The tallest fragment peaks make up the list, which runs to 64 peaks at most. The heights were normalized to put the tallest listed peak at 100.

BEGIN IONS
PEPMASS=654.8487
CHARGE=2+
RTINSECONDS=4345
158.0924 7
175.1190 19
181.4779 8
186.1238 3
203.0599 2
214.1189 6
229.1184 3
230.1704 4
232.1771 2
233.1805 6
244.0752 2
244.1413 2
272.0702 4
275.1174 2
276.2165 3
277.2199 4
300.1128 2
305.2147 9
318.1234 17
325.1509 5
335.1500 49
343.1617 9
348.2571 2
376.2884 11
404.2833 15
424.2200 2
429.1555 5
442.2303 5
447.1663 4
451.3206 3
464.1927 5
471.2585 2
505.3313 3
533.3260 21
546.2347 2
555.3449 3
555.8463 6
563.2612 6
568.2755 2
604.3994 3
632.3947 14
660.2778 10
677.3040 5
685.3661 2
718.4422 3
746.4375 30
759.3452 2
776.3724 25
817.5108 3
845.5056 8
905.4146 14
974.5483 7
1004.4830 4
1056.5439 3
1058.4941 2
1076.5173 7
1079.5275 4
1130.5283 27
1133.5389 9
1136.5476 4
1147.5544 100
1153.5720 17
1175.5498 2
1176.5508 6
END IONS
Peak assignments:
y2 335.1500
b4 746.4375
y6 776.3724
b2 533.3260
y1 175.1190
y2-NH3 318.1234
b1 404.2833
b3 632.3947
y7 905.4146
a1 376.2884
y5-NH3 660.2778
cleaved tag 305.2147
EVN internal 343.1617
b5 845.5056
y1-NH3 158.0924
b6 974.5483
y4 563.2612
VN internal 214.1189
y5 677.3040
EVNV internal 442.2303
y3 464.1927
EVN-H2O internal 325.1509
y3-NH3 447.1663
VN-CO internal 186.1238
a2 505.3313
EV internal 229.1184
a4 718.4422
a5 817.5108
a3 604.3994
y4-NH3 546.2347
y6-NH3 759.3452
ID: (+304.21)-VEVNVEC(+57.02)R 99%
Mass error: +0.0 ppm
Cleavages seen: 7 of 7
Termini: one end was not made by the enzyme
Order not fixed by the main ion series: none

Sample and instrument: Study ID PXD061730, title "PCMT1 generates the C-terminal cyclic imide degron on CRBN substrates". Species in the dataset: Homo sapiens and Mus musculus. The sample: run type: fraction series; material: hippocampus; tmt channels: wild type and Crbn knockout mice (4 each); fraction: 14. Protease for the digest: trypsin. The spectra come from Orbitrap Eclipse, and fragmentation was by HCD.